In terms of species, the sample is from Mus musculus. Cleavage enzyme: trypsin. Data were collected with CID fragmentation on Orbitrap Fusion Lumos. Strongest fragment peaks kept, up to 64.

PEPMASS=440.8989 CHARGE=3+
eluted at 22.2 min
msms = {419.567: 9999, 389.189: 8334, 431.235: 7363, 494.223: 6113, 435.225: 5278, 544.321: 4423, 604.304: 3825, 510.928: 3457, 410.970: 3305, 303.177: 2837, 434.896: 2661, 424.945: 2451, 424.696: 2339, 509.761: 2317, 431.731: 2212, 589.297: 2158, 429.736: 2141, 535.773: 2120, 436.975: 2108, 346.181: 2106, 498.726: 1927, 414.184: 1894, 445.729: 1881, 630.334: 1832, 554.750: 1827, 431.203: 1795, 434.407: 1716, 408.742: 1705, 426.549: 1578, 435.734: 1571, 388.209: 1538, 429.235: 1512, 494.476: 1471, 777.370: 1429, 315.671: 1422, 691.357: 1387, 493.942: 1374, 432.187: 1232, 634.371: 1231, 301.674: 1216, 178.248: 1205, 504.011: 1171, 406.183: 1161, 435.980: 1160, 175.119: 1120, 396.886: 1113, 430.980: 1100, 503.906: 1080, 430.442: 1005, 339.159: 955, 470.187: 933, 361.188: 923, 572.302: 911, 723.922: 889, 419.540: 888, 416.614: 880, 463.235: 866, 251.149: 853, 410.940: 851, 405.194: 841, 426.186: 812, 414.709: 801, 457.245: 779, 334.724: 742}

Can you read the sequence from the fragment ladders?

The precursor is at m/z 440.8989, its charge is 3+, and its neutral mass is 1319.675 Da.

Reading from the C-terminal end, the y series starts at water plus a proton (19.018):
y1 175.119: +156.101 = R
y2 303.177: +128.058 = Q
y3 431.235: +128.058 = Q
y4 544.321: +113.086 = L/I
y5 691.357: +147.036 = M(+15.99)
Beyond the last y ion, up to the whole peptide (MH+): 629.33 = a gap (residues unknown)

b series | from N-terminus | start H+ (1.007):
b2 251.149: +250.142 = a gap that could be H + L/I
b3 388.209: +137.060 = H
b5 630.334: +242.125 = a gap that could be E + L/I, or K + N
b6 777.370: +147.036 = M(+15.99)

From these steps alone: [250.142]H[242.125]M(ox)LQQR. L stands for leucine or isoleucine, which have the same mass.

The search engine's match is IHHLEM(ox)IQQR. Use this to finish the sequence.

IH weighs 250.143, for the gap of 250.142.
LE weighs 242.127, for the gap of 242.125.
The whole peptide comes to 1319.677 Da, against 1319.675 measured.

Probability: 0.99
Peaks accounted for:
  175.12 y1
  303.18 y2
  431.24 y3
  544.32 y4
  691.36 y5
  346.18 y5²⁺
  535.77 y8²⁺
  604.30 y9²⁺
  251.15 b2
  388.21 b3
  630.33 b5
  315.67 b5²⁺
  777.37 b6
  389.19 b6²⁺
  445.73 b7²⁺
  509.76 b8²⁺
  572.30 y9-CH4SO²⁺
  419.57 precursor-CH4SO³⁺
  434.90 precursor-H2O³⁺
  435.23 precursor-NH3³⁺